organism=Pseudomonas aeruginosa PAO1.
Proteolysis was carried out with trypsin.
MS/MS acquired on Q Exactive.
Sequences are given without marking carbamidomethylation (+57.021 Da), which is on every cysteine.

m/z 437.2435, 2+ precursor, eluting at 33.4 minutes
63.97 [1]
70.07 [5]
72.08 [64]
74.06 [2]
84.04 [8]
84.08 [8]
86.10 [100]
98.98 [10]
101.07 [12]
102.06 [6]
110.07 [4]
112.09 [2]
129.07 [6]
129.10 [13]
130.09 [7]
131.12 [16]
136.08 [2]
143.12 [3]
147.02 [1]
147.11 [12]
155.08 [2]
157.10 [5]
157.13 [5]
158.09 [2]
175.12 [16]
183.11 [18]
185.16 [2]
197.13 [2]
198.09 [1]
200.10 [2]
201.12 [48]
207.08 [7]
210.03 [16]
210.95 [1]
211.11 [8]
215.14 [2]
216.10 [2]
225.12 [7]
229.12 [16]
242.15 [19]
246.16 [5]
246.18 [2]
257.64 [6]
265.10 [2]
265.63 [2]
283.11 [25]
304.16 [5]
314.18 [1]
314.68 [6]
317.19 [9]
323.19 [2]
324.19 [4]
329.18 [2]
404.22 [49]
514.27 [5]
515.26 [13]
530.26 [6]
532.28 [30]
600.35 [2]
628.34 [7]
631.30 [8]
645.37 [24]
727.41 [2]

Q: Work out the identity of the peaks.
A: 72.08 -> V immonium, 84.04 -> E-H2O immonium, 86.10 -> L/I immonium, 101.07 -> Q immonium, 102.06 -> a1, 112.09 -> R-NH3 immonium, 158.09 -> y1-NH3, 175.12 -> y1, 198.09 -> int(QS-H2O), 201.12 -> a2, 211.11 -> b2-H2O, 216.10 -> int(QS), 229.12 -> b2, 242.15 -> int(LQ), 246.16 -> y2, 257.64 -> y5-H2O^2+, 314.18 -> y6-H2O^2+, 314.68 -> y6-NH3^2+, 317.19 -> y3, 323.19 -> y6^2+, 324.19 -> b3-H2O, 329.18 -> int(LQS), 404.22 -> y4, 514.27 -> y5-H2O, 515.26 -> y5-NH3, 532.28 -> y5, 645.37 -> y6, 727.41 -> y7-NH3

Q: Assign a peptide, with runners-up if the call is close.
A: EVLQSAAR
Reliability: confident, 99%